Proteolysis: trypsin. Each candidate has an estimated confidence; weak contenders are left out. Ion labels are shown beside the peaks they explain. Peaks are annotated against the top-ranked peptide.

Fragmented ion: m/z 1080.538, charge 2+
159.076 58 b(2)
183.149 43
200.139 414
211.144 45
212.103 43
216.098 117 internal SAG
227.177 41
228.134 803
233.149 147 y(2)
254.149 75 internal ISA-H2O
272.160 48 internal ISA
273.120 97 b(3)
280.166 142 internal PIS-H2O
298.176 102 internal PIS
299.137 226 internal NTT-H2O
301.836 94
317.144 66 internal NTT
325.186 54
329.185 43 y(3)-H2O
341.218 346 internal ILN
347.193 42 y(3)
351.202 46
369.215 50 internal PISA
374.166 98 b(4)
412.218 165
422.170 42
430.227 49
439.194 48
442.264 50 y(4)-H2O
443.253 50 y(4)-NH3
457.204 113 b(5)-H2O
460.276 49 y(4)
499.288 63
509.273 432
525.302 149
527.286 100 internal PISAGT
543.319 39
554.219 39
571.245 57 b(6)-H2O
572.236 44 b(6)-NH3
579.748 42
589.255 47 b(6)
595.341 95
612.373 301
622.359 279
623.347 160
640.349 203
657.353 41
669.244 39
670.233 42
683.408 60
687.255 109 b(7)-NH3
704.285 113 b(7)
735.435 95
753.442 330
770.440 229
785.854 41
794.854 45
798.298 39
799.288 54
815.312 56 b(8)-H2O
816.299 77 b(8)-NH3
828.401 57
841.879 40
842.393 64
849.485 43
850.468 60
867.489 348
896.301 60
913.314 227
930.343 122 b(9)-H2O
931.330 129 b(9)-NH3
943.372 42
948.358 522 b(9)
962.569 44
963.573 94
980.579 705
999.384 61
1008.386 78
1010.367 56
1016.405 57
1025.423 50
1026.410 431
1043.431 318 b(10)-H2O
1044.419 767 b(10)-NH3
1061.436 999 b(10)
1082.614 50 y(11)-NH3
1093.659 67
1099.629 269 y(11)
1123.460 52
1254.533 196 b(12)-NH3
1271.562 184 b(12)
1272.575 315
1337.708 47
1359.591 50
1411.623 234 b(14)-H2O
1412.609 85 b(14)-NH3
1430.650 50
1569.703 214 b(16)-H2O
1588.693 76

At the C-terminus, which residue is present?
Residue: threonine (T).

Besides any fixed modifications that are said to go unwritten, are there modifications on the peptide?
No, there is none to report.

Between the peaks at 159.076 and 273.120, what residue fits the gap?
The match is asparagine (N): gap 114.044, residue mass 114.043.

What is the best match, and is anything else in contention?
TGNTTNDEDLPISAGTILNIT
Est. probability: 0.99

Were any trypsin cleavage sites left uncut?
Missed cleavages: none.

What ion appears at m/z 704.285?
The peak at m/z 704.285 is the ion b(7), which here means the first 7 residues (TGNTTND), charge 1+.

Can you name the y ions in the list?
y2, y3, y4 and y11.

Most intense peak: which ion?
The identity of the m/z 1061.436 peak is b(10): the first 10 residues (TGNTTNDEDL), charge 1+.